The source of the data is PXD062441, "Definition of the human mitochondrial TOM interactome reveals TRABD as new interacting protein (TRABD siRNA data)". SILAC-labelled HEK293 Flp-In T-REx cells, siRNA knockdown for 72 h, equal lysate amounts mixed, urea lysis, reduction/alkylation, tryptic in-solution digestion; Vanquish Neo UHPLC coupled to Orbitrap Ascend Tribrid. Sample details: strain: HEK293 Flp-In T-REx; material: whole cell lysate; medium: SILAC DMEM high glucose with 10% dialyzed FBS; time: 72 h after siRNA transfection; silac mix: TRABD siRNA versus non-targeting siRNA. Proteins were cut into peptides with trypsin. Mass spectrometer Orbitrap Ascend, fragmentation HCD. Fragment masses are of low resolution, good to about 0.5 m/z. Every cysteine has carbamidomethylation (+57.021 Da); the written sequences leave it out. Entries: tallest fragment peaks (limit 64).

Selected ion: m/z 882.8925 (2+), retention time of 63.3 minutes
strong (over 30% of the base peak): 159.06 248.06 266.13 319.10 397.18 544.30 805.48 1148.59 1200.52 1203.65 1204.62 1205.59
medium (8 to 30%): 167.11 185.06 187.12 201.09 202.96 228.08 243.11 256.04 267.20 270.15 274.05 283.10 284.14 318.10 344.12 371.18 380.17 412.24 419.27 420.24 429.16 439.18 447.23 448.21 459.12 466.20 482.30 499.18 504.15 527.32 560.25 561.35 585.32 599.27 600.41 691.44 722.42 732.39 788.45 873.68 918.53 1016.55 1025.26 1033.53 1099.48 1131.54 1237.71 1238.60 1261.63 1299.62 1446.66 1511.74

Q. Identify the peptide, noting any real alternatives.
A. DASDDLDDLNFFNQK(+8.01)
Reliability: near certain, 99%
Could also be: -

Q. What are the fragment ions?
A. {"a2": 159.06, "b2": 187.12, "b3-H2O": 256.04, "y2-NH3": 266.13, "b3": 274.05, "y2": 283.10, "b4-H2O": 371.18, "y3-NH3": 380.17, "y3": 397.18, "b5": 504.15, "y4-NH3": 527.32, "y4": 544.30, "b6-H2O": 599.27, "y5": 691.44, "b7": 732.39, "y6-NH3": 788.45, "y6": 805.48, "y7": 918.53, "y8-NH3": 1016.55, "y8": 1033.53, "y9-NH3": 1131.54, "y9": 1148.59, "y10": 1261.63}